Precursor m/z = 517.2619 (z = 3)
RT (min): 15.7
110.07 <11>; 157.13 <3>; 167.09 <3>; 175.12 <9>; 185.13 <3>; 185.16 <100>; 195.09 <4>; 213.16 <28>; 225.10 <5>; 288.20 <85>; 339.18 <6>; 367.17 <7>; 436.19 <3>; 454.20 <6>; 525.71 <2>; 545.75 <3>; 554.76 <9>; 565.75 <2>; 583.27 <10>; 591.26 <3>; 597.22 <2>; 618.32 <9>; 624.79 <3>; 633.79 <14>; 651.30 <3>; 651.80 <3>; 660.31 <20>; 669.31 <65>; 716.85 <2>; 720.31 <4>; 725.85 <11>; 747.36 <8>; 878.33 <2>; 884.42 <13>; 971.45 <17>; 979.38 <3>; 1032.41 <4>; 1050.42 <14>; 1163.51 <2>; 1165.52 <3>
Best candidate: VIATGHSHESQDLR, secure
Modifications: none | Formula: C64H104N22O23 | Error: -0.4 ppm | Explained intensity: 87% | Stretches of unproven order: S10-D12
Fragment annotation:
110.07 <11> = immonium H; 157.13 <3> = ?; 167.09 <3> = GH-CO internal; 175.12 <9> = y1; 185.13 <3> = ?; 185.16 <100> = a2; 195.09 <4> = GH internal; 213.16 <28> = b2; 225.10 <5> = HS internal; 288.20 <85> = y2; 339.18 <6> = ?; 367.17 <7> = ATGH internal; 436.19 <3> = ?; 454.20 <6> = ?; 525.71 <2> = ?; 545.75 <3> = y9-H2O++; 554.76 <9> = y9++; 565.75 <2> = ?; 583.27 <10> = y10++; 591.26 <3> = ?; 597.22 <2> = ?; 618.32 <9> = y5; 624.79 <3> = y11-H2O++; 633.79 <14> = y11++; 651.30 <3> = ?; 651.80 <3> = ?; 660.31 <20> = y12-H2O++; 669.31 <65> = y12++; 716.85 <2> = y13-H2O++; 720.31 <4> = ?; 725.85 <11> = y13++; 747.36 <8> = y6; 878.33 <2> = ?; 884.42 <13> = y7; 971.45 <17> = y8; 979.38 <3> = ?; 1032.41 <4> = ?; 1050.42 <14> = ?; 1163.51 <2> = ?; 1165.52 <3> = y10

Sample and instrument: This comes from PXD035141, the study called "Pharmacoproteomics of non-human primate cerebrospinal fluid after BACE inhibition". Sample origin: Macaca mulatta. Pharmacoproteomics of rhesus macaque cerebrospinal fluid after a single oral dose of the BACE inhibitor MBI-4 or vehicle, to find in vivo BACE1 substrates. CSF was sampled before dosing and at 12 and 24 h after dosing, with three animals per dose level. Conditions of this sample: material: cerebrospinal fluid. Protein cleavage by trypsin. Note that the data were acquired on Q Exactive with HCD fragmentation.